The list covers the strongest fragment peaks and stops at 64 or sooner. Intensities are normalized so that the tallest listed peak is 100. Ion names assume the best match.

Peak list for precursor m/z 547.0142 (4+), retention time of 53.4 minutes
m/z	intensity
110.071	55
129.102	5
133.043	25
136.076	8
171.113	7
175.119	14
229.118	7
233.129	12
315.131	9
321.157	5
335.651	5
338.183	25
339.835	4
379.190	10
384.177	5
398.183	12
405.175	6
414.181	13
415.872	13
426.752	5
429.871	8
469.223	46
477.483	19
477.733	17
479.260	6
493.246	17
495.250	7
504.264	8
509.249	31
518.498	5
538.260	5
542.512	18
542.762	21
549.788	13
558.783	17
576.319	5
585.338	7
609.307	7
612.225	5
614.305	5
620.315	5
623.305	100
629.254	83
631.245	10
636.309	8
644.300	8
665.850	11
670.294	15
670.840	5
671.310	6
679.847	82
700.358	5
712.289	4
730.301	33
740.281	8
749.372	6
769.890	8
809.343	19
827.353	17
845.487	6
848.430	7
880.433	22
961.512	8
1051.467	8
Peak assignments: 175.12 y1 +R | 338.18 y2 +Y | 469.22 y3 +M | 629.25 y4 +C[Carbamidomethyl] | 315.13 y4++ | 730.30 y5 +T | 827.35 y6 +P | 414.18 y6++ | 398.18 b3 +PYH | 670.29 b7 | 335.65 b7++ | 384.18 b8++ +P | 880.43 b9 +L | 509.25 b10++ +H | 339.84 b10+++ | 558.78 b11++ +V | 623.31 b12++ +E | 415.87 b12+++ | 679.85 b13++ +L | 321.16 y2-NH3 | 612.23 y4-NH3 | 712.29 y5-H2O | 809.34 y6-H2O | 405.18 y6-H2O++ | 1051.47 y8-H2O | 644.30 y10-H2O++ | 749.37 y12-H2O++ | 614.31 b12-H2O++ | 670.84 b13-H2O++ | 769.89 b15-H2O++ | 233.13 a2 | 542.51 p-H2O++++ | 542.76 p-NH3++++ | 229.12 internal-VE | 479.26 internal-LHVE | 576.32 internal-PLHVE | 110.07 imm. H | 133.04 imm. C(cam) | 136.08 imm. Y
Candidate: PYHGGSAPLHVELPTC[Carbamidomethyl]MYR (99%)
Modified residues: carbamidomethylation on C16
Elemental formula: C97H145N27O27S2
Theoretical neutral mass: 2184.0245 Da
Precursor error: +1.5 ppm
Matched intensity: 78%
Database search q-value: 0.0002
Order taken from the database: P1-H3, G4-A7

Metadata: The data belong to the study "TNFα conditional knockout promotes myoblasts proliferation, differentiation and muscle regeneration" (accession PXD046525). Taxon: Mus musculus. Conditions of this sample: material: primary myoblasts; genotype: floxed control (Tnf flox); time: 2 days differentiation; extract: cytoplasmic protein fraction. The proteins had been digested by trypsin. Mass spectrometer: Orbitrap Exploris 480. Fragmentation method: HCD.